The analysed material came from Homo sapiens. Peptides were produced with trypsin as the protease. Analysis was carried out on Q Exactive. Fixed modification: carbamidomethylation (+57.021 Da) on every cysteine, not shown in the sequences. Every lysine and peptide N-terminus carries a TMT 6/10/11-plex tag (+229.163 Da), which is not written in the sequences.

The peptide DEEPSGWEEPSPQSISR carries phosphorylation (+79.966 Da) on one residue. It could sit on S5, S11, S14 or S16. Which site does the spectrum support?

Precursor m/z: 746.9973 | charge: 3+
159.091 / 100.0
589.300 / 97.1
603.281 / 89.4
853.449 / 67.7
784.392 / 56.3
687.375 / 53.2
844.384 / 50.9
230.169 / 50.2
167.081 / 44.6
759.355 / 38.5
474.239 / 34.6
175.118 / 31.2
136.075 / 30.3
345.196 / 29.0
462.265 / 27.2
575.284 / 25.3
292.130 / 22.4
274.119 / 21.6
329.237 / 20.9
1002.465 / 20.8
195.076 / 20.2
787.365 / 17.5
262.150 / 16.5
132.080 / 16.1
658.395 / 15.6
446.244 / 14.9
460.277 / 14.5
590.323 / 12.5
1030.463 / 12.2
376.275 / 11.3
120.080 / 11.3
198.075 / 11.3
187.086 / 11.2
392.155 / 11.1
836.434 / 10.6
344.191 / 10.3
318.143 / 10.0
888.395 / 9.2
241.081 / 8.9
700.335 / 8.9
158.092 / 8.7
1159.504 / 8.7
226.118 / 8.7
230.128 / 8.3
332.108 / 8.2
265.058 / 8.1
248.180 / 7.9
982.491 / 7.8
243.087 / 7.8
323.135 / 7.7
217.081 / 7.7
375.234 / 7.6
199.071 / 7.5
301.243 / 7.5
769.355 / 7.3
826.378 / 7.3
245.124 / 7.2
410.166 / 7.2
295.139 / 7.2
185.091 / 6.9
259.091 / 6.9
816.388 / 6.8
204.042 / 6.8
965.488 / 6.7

The site is S11, that is, DEEPSGWEEPS[Phospho]PQSISR. y4 at 462.265, y5 at 590.323 and y6 at 687.375 will fit S11 but will not fit S14. S11 fits y2 at 262.150, y4 at 462.265 and y6 at 687.375; the alternative, S16, fails to. The site that agrees with b5 at 787.365, b6 at 844.384 and b7 at 1030.463 is S11 and not S5.

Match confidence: 99%
Peak labels:
158.092	y1-NH3
159.091	imm. W
167.081	internal PS-H2O
175.118	y1
185.091	internal PS
226.118	internal PQ
230.169	tag ion
241.081	internal EE-H2O
245.124	y2-NH3
259.091	internal EE
262.150	y2
265.058	internal PS[Phospho]
344.191	y6^2
345.196	b1
375.234	y3
446.244	a2
462.265	y4
474.239	b2
575.284	a3
590.323	y5
603.281	b3
687.375	y6
700.335	b4
769.355	b5-H2O
787.365	b5
816.388	a6
826.378	b6-H2O
844.384	b6
853.449	y8-H3PO4
982.491	y9-H3PO4
1002.465	a7
1030.463	b7
1159.504	b8